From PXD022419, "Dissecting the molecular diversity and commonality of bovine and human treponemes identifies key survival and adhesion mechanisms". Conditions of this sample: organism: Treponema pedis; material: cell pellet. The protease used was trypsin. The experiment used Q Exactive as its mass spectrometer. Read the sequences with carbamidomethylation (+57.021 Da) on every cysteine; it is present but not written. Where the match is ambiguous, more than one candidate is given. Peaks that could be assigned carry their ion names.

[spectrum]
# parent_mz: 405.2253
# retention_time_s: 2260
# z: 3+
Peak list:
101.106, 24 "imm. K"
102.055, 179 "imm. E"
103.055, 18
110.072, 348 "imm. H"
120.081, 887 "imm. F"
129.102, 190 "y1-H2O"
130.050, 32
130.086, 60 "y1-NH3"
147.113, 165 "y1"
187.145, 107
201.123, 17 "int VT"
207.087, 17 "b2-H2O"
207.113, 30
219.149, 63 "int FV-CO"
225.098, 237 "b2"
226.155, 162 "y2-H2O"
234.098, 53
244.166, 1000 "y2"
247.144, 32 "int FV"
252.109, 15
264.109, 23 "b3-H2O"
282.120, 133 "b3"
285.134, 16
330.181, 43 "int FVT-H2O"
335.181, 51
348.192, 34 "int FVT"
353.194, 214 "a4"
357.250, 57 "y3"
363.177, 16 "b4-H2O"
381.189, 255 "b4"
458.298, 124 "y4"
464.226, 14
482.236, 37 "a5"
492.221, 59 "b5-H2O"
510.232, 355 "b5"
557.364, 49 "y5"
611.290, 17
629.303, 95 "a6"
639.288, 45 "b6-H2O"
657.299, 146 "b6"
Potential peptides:
1. HSGVEFVTIPK | firm
Theoretical neutral mass: 1212.6503 Da
Precursor error: +3.1 ppm
Intensity explained: 94%
Neutral mass: 1212.654 Da
Residues whose order the peaks leave open: H1-S2